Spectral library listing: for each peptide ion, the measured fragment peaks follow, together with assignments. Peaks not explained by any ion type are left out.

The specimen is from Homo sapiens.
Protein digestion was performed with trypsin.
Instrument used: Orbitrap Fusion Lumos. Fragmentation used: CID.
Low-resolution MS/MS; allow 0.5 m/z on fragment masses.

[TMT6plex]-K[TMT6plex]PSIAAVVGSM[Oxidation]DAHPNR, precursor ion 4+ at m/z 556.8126
[386.31] 100 "y3"
[514.16] 99 "b6^2"
[563.72] 87 "b7^2"
[613.28] 71 "b8^2"
[816.35] 51 "b12^2"
[851.94] 45 "b13^2"
[523.33] 40 "y4"
[641.72] 39 "b9^2"
[387.26] 27 "y3+i"
[709.41] 14 "y6"
[524.34] 12 "y4+i"
[587.37] 10 "b1"
[594.31] 10 "y5"
[472.45] 10 "y8^2"
Confidence in the match: 99%

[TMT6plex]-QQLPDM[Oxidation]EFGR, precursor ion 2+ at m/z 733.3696
[811.57] 100 "b5"
[655.34] 60 "y5"
[599.49] 47 "b3"
[724.55] 29 "p-H2O^2"
[867.37] 22 "y7"
[486.38] 18 "b2"
[379.24] 17 "y3"
[1087.64] 16 "b7"
Confidence in the match: 99%

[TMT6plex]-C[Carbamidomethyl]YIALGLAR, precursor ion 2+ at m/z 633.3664
[907.56] 100 "b6"
[876.59] 89 "y8"
[624.46] 86 "p-H2O^2"
[737.40] 79 "b4"
[850.53] 74 "b5"
[1020.63] 65 "b7"
[1091.68] 62 "b8"
[666.34] 44 "b3"
[600.41] 42 "y6"
[390.25] 41 "b1"
[713.50] 36 "y7"
[553.26] 33 "b2"
[362.21] 30 "a1"
[822.53] 18 "a5"
[416.33] 17 "y4"
[709.42] 16 "a4"
[399.23] 15 "y4-NH3"
[992.61] 11 "a7"
[583.30] 9 "y6-NH3"
Confidence in the match: 99%